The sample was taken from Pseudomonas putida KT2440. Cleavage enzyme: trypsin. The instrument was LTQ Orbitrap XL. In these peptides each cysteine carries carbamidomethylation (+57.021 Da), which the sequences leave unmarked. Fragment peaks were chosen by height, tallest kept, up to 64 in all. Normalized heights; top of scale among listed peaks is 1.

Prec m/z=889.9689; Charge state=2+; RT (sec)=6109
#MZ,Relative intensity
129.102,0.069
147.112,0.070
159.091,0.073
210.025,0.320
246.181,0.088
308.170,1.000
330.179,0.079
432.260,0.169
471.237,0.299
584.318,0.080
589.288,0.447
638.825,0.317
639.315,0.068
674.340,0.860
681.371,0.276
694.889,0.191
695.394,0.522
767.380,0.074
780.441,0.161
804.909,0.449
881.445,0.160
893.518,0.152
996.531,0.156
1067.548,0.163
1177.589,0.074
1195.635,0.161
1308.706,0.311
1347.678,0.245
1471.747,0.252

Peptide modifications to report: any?
Nope.

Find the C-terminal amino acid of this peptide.
Lysine (K).

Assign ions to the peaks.
129.10 is y1-H2O, 147.11 is y1, 159.09 is Imm-W, 246.18 is y2, 308.17 is b3, 432.26 is y3, 471.24 is b4, 584.32 is b5, 589.29 is b10++, 638.83 is b11++, 674.34 is b12++, 767.38 is b13++, 804.91 is y13++, 881.45 is p-NH3++, 996.53 is y8, 1067.55 is y9, 1177.59 is b10, 1195.64 is y10, 1308.71 is y11, 1347.68 is b12, 1471.75 is y12

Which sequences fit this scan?
#1 VAHYLQAHEQVAWVK - almost certain

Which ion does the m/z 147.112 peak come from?
Assignment for m/z 147.112: y1, i.e. the last residue (K), charge 1+.